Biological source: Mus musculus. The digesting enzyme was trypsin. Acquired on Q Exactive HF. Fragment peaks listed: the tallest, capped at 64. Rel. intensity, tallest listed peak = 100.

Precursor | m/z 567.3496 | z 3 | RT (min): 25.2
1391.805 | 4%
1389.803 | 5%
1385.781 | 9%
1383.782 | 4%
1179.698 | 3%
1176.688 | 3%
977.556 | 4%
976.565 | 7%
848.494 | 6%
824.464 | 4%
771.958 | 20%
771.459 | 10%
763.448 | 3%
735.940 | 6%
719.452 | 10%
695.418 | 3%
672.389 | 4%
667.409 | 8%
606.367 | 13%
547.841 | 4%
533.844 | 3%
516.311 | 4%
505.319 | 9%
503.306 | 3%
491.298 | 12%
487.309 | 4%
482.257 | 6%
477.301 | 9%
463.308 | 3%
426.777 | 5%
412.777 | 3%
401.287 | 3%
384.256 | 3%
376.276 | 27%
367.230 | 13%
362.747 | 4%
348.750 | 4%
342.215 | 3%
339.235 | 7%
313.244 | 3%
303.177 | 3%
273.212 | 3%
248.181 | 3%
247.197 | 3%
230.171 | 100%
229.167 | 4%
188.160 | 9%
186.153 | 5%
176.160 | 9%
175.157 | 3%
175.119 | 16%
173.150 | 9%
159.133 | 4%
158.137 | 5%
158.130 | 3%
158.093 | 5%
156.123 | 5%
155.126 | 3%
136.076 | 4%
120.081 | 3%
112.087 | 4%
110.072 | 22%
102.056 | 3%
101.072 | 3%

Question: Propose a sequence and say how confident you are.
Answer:
1) (+229.16)-HK(+229.16)QELTEK(+229.16)	99%

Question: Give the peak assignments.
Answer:
101.072,Imm-Q
102.056,Imm-E
110.072,Imm-H
230.171,whole tag
339.235,a1
362.747,b2^2
367.230,b1
376.276,y1
426.777,b3^2
487.309,y2-H2O
491.298,b4^2
505.319,y2
547.841,b5^2
606.367,y3
667.409,y7^2
719.452,y4
848.494,y5

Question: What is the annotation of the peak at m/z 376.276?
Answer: The peak at m/z 376.276 is assigned to y1, which represents the last residue (K), charge 1+.

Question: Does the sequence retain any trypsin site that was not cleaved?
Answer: Cleavage did not occur after K2; the total is 1.

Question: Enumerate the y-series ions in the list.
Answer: y1, y2, y3, y4, y5 and y7.

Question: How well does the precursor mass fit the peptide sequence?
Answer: Against the calculated m/z of 567.3485, the error is +1.9 ppm.